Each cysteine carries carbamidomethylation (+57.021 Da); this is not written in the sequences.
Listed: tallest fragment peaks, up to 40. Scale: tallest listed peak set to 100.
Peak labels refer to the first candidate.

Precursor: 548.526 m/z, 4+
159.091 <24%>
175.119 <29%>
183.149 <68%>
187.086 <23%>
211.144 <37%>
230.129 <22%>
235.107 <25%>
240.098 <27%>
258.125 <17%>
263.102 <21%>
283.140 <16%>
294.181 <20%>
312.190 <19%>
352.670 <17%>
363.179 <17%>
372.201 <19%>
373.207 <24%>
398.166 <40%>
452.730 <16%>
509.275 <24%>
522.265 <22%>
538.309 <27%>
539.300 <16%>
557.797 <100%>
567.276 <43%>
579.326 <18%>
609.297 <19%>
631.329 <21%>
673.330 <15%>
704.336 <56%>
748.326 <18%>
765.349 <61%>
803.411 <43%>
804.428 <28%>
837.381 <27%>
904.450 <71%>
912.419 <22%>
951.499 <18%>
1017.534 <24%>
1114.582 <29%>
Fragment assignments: 567.276 = y4; 704.336 = y5 +H; 352.670 = y5^2; 803.411 = y6 +V; 904.450 = y7 +T; 452.730 = y7^2; 1017.534 = y8 +L; 509.275 = y8^2; 1114.582 = y9 +P; 557.797 = y9^2; 372.201 = y9^3; 631.329 = y10^2 +F; 240.098 = b2-H2O; 522.265 = b5-H2O; 765.349 = b7-H2O; 912.419 = b8-H2O; 183.149 = int(PL-CO); 211.144 = int(PL); 235.107 = int(DF-CO); 263.102 = int(DF); 283.140 = int(PGQ); 294.181 = int(PLT-H2O); 312.190 = int(PLT); 398.166 = int(PGQD)
Call: EQKPGQDFFPLTVHYQEK (0.90)
PTMs: none | Calculated monoisotopic mass: 2190.0746 Da | Intensity explained: 71% | Bond coverage: 7 of 17 | Protein: Polyribonucleotide nucleotidyltransferase (pnp, Q5LN23) | Location: 49-66 | Taxon: Ruegeria pomeroyi | Observed mass: 2190.075 Da

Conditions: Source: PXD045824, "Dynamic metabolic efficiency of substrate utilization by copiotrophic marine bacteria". Organisms in this study: Alteromonas macleodii and Ruegeria pomeroyi DSS-3. Experimental condition: strain: DSS-3; material: cells; medium: acetate. Proteins were cut into peptides with trypsin. The spectra were recorded on Orbitrap Fusion.